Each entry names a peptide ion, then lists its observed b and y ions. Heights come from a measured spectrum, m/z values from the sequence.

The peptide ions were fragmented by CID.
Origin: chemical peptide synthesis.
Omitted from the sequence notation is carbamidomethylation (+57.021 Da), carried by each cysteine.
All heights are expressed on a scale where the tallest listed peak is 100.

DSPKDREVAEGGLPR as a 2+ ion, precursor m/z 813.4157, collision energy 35
'272.172','1' y2; '350.193','1' y7^2; '385.256','1' y3; '414.696','1' b7^2; '428.214','1' b4; '442.277','1' y4; '464.230','1' b8^2; '464.248','1' y9^2; '499.299','9' y5; '542.299','17' y10^2
'564.270','1' b10^2; '599.812','1' y11^2; '621.291','1' b12^2; '628.341','1' y6; '663.860','1' y12^2; '677.833','1' b13^2; '699.342','2' b6; '699.378','2' y7; '712.386','4' y13^2; '726.360','1' b14^2
'755.902','100' y14^2; '798.447','3' y8; '828.385','1' b7; '927.453','2' b8; '927.489','2' y9; '998.490','1' b9; '1083.591','3' y10; '1127.533','5' b10; '1184.554','1' b11; '1198.617','1' y11
'1241.576','1' b12; '1326.712','1' y12; '1354.660','2' b13; '1451.713','1' b14; '1510.797','1' y14

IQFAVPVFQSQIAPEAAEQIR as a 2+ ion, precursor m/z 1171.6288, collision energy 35
'389.218','1' b3; '416.262','2' y3; '460.255','4' b4; '545.304','4' y4; '549.301','1' y10^2; '559.324','15' b5; '613.330','1' y11^2; '616.341','5' y5; '656.377','1' b6; '687.378','9' y6
'755.445','3' b7; '794.410','1' y14^2; '816.421','2' y7; '843.944','1' y15^2; '892.471','26' y16^2; '902.513','3' b8; '913.474','100' y8; '942.005','9' y17^2; '977.523','1' y18^2; '984.511','68' y9
'1030.572','5' b9; '1051.057','7' y19^2; '1097.595','17' y10; '1115.087','1' y20^2; '1117.604','5' b10; '1225.654','7' y11; '1245.663','5' b11; '1312.686','19' y12; '1358.747','21' b12; '1429.784','26' b13
'1440.744','10' y13; '1526.837','1' b14; '1587.812','13' y14; '1655.879','2' b15; '1686.881','1' y15; '1726.916','2' b16; '1783.934','84' y16; '1797.953','2' b17; '1883.002','3' y17; '1926.996','1' b18
'1954.039','1' y18

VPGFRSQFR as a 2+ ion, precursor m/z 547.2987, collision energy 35
'175.119','23' y1; '197.128','6' b2; '254.150','2' b3; '269.143','1' y4^2; '279.163','1' b5^2; '322.187','7' y2; '347.193','4' y5^2; '401.218','5' b4; '420.727','13' y6^2; '449.238','42' y7^2
'450.246','10' y3; '460.243','7' b8^2; '497.764','100' y8^2; '537.278','59' y4; '557.319','12' b5; '644.352','4' b6; '693.379','2' y5; '772.410','11' b7; '840.448','3' y6; '897.469','6' y7
'919.478','58' b8; '994.522','1' y8

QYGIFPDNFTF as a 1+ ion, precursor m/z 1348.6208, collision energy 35
'414.202','1' y3; '462.235','1' b4; '528.245','1' y4; '609.303','3' b5; '643.272','1' y5; '706.356','1' b6; '740.325','100' y6; '821.383','5' b7; '887.393','62' y7; '935.426','5' b8
'1000.477','4' y8; '1057.499','18' y9; '1082.494','13' b9; '1183.542','17' b10; '1220.562','3' y10

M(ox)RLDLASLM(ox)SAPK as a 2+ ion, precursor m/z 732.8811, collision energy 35
'244.166','43' y2; '304.144','3' b2; '315.203','5' y3; '375.197','1' y7^2; '402.208','10' b7^2; '402.235','10' y4; '417.228','4' b3; '458.750','3' b8^2; '467.257','1' y9^2; '524.771','1' y10^2
'532.255','54' b4; '532.267','54' b9^2; '549.270','6' y5; '575.783','5' b10^2; '581.313','4' y11^2; '611.302','2' b11^2; '645.339','9' b5; '659.363','8' y12^2; '659.828','8' b12^2; '662.354','5' y6
'716.376','19' b6; '749.386','8' y7; '803.408','10' b7; '820.423','11' y8; '916.492','18' b8; '933.507','51' y9; '1048.534','5' y10; '1063.527','8' b9; '1150.559','8' b10; '1161.618','8' y11
'1221.597','100' b11; '1317.719','1' y12; '1318.649','1' b12

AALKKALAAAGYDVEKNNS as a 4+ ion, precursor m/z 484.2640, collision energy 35
'143.081','1' b2; '171.457','1' b5^3; '195.136','1' b6^3; '220.093','1' y2; '231.619','1' y4^2; '232.830','1' b7^3; '256.166','1' b3; '256.509','1' b8^3; '280.188','1' b9^3; '292.200','1' b6^2
'296.140','3' y5^2; '303.868','1' b10^3; '322.875','1' b11^3; '334.136','1' y3; '345.674','7' y6^2; '348.742','1' b7^2; '377.229','1' b12^3; '384.261','1' b4; '403.188','2' y7^2; '415.571','14' b13^3
'419.779','1' b9^2; '448.594','21' b14^3; '455.298','2' b10^2; '462.231','9' y4; '483.808','1' b11^2; '484.720','1' y8^2; '512.355','1' b5; '513.230','1' y9^2; '517.599','1' y15^3; '534.307','2' b16^3
'548.749','1' y10^2; '560.297','1' y16^3; '565.340','15' b12^2; '572.321','5' b17^3; '583.393','1' b6; '584.267','1' y11^2; '591.273','31' y5; '597.992','1' y17^3; '619.786','1' y12^2; '622.854','100' b13^2
'672.388','27' b14^2; '676.328','1' y13^2; '690.342','3' y6; '696.477','1' b7; '736.909','2' b15^2; '767.514','1' b8; '775.894','1' y15^2; '800.956','2' b16^2; '805.369','1' y7; '838.551','1' b9
'857.978','1' b17^2; '896.484','1' y17^2; '909.588','1' b10; '966.609','1' b11; '968.432','1' y8; '1025.453','1' y9; '1129.673','1' b12